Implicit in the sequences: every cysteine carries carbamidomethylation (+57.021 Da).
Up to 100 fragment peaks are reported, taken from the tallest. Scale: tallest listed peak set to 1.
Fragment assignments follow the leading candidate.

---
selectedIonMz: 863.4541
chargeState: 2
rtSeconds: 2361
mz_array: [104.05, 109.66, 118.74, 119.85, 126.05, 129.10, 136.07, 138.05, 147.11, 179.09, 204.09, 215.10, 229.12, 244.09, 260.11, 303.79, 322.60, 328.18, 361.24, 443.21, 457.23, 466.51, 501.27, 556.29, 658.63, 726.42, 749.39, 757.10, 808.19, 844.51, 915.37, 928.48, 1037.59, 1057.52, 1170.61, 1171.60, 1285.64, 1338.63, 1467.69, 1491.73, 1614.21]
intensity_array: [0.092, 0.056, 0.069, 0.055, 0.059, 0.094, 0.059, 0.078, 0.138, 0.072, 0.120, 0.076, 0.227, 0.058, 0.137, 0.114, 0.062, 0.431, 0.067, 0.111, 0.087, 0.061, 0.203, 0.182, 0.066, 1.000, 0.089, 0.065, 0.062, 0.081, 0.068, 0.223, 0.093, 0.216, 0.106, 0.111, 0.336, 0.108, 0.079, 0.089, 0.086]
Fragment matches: y4 501.27; y6 726.42; y8 928.48; y9 1057.52; y10 1170.61; y11 1285.64; y13²⁺ 749.39; b2 229.12; b3 328.18; b5 556.29; int DV 215.10; int DVID 443.21; y10 M+1 1171.60
Proposed sequence: IDVIDIESDPKPQTR (very strong)
Mods: none | Elemental formula: C74H124N20O27 | Calculated mass: 1724.8945 Da | Mass error: -0.5 ppm | Matched intensity: 59% | Bonds covered: 8 of 14 | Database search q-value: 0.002 | Protein match: Antho-RFamide neuropeptides type 2-like isoform X1 (LOC116295815, A0A6P8I4A8) | Cleavage: one end was not made by the enzyme | Residues the ladder does not order: I1-D2, S8-D9, P10-K11, P12-R15

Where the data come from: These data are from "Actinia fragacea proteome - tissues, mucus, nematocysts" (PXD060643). The sample was obtained from Actinia fragacea. Sample details: extract: SDT buffer protein extract, trypsin digest. Proteins were cut into peptides with trypsin. Which instrument and fragmentation? Q Exactive HF and HCD.